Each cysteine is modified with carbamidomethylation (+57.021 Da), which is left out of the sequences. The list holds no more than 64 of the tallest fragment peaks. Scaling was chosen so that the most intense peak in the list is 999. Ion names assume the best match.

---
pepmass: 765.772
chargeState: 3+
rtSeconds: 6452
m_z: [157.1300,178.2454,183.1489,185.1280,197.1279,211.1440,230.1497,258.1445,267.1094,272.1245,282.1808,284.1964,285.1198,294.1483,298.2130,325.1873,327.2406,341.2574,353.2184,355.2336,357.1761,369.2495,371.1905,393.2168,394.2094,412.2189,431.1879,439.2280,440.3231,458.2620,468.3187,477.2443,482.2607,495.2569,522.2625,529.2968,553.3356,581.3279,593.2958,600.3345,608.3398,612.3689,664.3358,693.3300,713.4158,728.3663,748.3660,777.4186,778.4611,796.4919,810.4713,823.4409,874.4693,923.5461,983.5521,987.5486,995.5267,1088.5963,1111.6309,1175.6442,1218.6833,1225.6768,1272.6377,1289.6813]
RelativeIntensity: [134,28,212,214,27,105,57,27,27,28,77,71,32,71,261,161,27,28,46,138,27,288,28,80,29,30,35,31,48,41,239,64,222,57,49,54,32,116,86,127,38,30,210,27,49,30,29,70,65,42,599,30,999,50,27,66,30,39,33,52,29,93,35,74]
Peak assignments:
183.1489 → int(PI-CO)
185.1280 → b2
211.1440 → int(PI)
230.1497 → y2-CH4SO
272.1245 → int(AAE)
282.1808 → int(PIA)
284.1964 → int(IAV)
294.1483 → y2
298.2130 → b3
325.1873 → int(NPI)
341.2574 → a4
353.2184 → int(PIAA)
369.2495 → b4
371.1905 → int(AAEV)
393.2168 → y3
412.2189 → int(PINS)
439.2280 → int(NPIN)
440.3231 → a5
458.2620 → y4-CH4SO
468.3187 → b5
482.2607 → int(PIAAE)
522.2625 → y4
529.2968 → y5-CH4SO
581.3279 → int(PIAAEV)
593.2958 → y5
600.3345 → y6-CH4SO
664.3358 → y6
713.4158 → y7-CH4SO
777.4186 → y7
796.4919 → b8
810.4713 → y8-CH4SO
874.4693 → y8
987.5486 → y9
1088.5963 → y10
1111.6309 → y11-CH4SO
1175.6442 → y11
1225.6768 → y12-CH4SO
1289.6813 → y12
ID: AIIAVITNPINSTLPIAAEVM[Oxidation]K [0.99]
Chemical formula: C103H179N25O31S; Monoisotopic mass: 2294.2920 Da; Cleavages seen: 16 of 21

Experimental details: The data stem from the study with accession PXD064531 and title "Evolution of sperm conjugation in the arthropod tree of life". Sample details: organism: Cuerna striata; material: spermatostyles (pooled from several males); extract: SDS-PAGE gel slice, in-gel tryptic digest; fraction: gel slice 2. enzyme=trypsin. The instrument used was Orbitrap Fusion Lumos.